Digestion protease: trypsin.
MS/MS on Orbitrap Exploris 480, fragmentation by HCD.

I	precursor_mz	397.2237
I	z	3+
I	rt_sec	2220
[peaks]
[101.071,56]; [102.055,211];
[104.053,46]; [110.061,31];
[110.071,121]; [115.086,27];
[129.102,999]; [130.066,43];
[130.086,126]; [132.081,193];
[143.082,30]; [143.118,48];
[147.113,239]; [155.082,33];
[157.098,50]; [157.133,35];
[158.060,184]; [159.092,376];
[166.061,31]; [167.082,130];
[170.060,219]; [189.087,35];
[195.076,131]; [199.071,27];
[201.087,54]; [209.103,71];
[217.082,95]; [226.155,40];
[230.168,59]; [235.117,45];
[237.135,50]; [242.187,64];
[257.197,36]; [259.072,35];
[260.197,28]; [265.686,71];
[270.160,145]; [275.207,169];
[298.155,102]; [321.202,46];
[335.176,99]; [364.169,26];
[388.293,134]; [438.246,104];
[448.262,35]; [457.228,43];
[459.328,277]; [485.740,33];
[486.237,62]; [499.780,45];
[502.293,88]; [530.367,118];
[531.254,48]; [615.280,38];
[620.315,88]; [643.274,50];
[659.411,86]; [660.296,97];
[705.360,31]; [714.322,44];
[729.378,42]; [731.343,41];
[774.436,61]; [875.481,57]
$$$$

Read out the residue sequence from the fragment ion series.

The neutral mass of the precursor (m/z 397.2237, 3+) is 1188.649 Da.

Reading from the C-terminal end, the y series starts at water plus a proton (19.018):
y1 147.113: +128.095 = K
y2 275.207: +128.094 = K
y3 388.293: +113.086 = L/I
y4 459.328: +71.035 = A
y5 530.367: +71.039 = A
y6 659.411: +129.044 = E
y7 774.436: +115.025 = D
y8 875.481: +101.045 = T
Last y ion to MH+: 314.18 = possibly K + W (order not shown)

b series, read from the N-terminus, starting from a proton (1.007):
b 531.254: +530.247 = an open gap
b 660.296: +129.042 = E
b 731.343: +71.047 = A

Sequence with mass gaps: <gap 314.18>TDEAALKK. Read L as L or I.

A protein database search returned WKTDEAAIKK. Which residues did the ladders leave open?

314.18 = WK (calculated 314.174)
The peptide's calculated mass is 1188.650 Da.

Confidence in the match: secure, 99%
Interpreted peaks: 129.102 -> y1-H2O | 159.092 -> imm. W | 459.328 -> y4 | 147.113 -> y1 | 102.055 -> imm. E | 275.207 -> y2 | 388.293 -> y3 | 130.086 -> y1-NH3 | 530.367 -> y5 | 438.246 -> y8^2 | 298.155 -> b2-NH3 | 660.296 -> b5 | 502.293 -> y9^2 | 659.411 -> y6 | 265.686 -> y5^2 | 774.436 -> y7 | 230.168 -> y4^2 | 875.481 -> y8 | 643.274 -> b5-NH3 | 531.254 -> b4 | 321.202 -> y6-H2O^2 | 731.343 -> b6 | 257.197 -> y2-H2O